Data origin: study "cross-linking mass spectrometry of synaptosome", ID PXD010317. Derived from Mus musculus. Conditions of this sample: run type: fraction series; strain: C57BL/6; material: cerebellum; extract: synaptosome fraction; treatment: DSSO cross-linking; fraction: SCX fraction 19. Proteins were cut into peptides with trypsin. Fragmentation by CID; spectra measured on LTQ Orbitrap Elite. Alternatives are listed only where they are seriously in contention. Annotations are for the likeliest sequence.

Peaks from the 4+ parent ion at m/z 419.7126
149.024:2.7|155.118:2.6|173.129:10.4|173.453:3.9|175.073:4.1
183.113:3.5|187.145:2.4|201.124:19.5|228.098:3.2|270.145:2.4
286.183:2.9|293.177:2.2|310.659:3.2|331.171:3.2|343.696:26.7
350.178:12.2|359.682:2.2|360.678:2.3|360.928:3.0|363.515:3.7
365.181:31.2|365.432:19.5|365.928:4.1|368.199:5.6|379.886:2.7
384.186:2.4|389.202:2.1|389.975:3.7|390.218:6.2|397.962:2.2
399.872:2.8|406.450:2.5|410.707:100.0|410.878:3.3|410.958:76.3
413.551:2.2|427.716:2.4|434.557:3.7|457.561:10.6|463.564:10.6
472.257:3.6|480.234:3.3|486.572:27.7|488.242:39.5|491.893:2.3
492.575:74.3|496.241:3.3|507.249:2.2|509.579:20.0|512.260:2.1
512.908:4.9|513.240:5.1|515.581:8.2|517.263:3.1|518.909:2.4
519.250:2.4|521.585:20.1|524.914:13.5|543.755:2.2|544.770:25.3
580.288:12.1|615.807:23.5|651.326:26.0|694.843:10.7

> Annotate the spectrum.
310.659 y5++
427.716 y7++
496.241 y8++
544.770 y9++
363.515 y9+++
580.288 y10++
615.807 y11++
410.878 y11+++
651.326 y12++
434.557 y12+++
694.843 y13++
463.564 y13+++
492.575 y14+++
521.585 y15+++
201.124 b2
517.263 b6
183.113 b2-H2O
270.145 b3-H2O
173.129 a2

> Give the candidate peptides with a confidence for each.
LSSSAAAPHPHC[+57.0215]EALK - 99%